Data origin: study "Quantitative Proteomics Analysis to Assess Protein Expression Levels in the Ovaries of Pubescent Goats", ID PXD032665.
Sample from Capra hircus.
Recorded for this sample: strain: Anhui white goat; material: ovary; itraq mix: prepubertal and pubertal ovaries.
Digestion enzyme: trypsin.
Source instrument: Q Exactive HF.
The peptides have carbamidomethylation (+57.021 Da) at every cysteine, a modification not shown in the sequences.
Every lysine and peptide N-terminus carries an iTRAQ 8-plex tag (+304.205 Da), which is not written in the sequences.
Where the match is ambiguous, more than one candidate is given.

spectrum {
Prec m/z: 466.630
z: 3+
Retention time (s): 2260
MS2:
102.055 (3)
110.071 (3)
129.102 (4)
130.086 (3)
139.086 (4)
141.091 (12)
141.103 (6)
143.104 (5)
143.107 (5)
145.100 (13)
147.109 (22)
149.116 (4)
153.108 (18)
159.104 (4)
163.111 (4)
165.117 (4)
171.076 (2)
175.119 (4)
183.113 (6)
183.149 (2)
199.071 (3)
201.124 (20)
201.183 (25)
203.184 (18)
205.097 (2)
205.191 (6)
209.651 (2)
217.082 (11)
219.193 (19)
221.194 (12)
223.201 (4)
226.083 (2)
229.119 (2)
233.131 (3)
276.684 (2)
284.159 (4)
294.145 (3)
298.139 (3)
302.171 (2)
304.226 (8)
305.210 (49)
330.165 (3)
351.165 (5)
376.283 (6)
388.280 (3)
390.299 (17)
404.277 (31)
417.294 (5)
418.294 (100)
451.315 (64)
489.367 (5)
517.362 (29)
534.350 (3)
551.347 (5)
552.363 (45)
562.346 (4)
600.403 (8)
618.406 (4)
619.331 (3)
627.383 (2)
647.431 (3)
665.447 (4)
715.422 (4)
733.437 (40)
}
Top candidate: LVTDLTK
Est. probability: 0.50
Not ruled out: IVTDLTK - 0.50
The sequence fits with Ile and with Leu.
Ions assigned, taking the likeliest candidate: 183.113 [int. VT-H2O], 199.071 [int. TD-H2O], 201.124 [int. VT], 217.082 [int. TD], 229.119 [int. DL], 276.684 [y2++], 305.210 [cleaved tag], 330.165 [int. TDL], 390.299 [a1+], 418.294 [b1+], 451.315 [y1+], 489.367 [a2+], 517.362 [b2+], 534.350 [y2-H2O+], 552.363 [y2+], 600.403 [b3-H2O+], 618.406 [b3+], 647.431 [y3-H2O+], 665.447 [y3+], 715.422 [b4-H2O+], 733.437 [b4+]